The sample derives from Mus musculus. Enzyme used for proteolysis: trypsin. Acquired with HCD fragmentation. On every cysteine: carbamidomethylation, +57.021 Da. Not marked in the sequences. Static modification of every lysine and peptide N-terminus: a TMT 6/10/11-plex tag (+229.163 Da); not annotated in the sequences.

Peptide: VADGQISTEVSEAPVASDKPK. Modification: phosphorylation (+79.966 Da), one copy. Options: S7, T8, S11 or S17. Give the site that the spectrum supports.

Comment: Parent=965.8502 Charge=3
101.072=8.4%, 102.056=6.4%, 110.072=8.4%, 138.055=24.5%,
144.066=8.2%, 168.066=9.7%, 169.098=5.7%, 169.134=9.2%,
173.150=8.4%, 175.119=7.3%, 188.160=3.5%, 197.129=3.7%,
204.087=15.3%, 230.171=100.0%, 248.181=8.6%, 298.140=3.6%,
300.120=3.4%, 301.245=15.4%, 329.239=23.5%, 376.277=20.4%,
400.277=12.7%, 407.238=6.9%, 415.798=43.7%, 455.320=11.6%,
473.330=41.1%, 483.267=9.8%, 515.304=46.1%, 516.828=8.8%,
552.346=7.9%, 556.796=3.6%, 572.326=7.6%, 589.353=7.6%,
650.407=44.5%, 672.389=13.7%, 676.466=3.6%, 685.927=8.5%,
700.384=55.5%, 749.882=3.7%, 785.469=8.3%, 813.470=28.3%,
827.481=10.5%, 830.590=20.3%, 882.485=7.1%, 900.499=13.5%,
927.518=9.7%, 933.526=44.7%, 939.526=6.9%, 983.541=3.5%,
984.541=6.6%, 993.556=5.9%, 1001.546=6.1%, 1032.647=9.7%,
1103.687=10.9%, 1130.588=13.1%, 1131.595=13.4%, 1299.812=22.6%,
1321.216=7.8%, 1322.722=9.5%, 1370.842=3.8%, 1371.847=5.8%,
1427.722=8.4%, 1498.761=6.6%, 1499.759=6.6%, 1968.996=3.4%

b8 at 1001.546 and b9 at 1130.588 can be matched with the modification on S11, but not with it on T8. The ions b7 at 900.499, b8 at 1001.546 and b9 at 1130.588 fit S11 and not S7. S11 accounts for y8²⁺ at 650.407, y6 at 1103.687 and y8 at 1299.812, which S17 cannot do. With the modification at S11, the peptide reads VADGQISTEVS[Phospho]EAPVASDKPK.

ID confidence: 98%
What each peak is: 101.072 immonium Q; 102.056 immonium E; 169.098 AP internal; 169.134 PV-CO internal; 197.129 PV internal; 230.171 cleaved tag; 298.140 EAP internal; 301.245 a1; 329.239 b1; 376.277 y1; 400.277 b2; 415.798 y3²⁺; 455.320 y2-H2O; 473.330 y2; 515.304 b3; 516.828 y5²⁺; 552.346 y6²⁺; 572.326 b4; 650.407 y8²⁺; 672.389 a5; 685.927 y9²⁺; 700.384 b5; 785.469 a6; 813.470 b6; 827.481 PVASDK internal; 830.590 y3; 882.485 b7-H2O; 900.499 b7; 983.541 b8-H2O; 1001.546 b8; 1032.647 y5; 1103.687 y6; 1130.588 b9; 1131.595 b9+i; 1299.812 y8; 1370.842 y9; 1371.847 y9+i; 1427.722 b12-H3PO4; 1498.761 b13-H3PO4; 1499.759 b13-H3PO4+i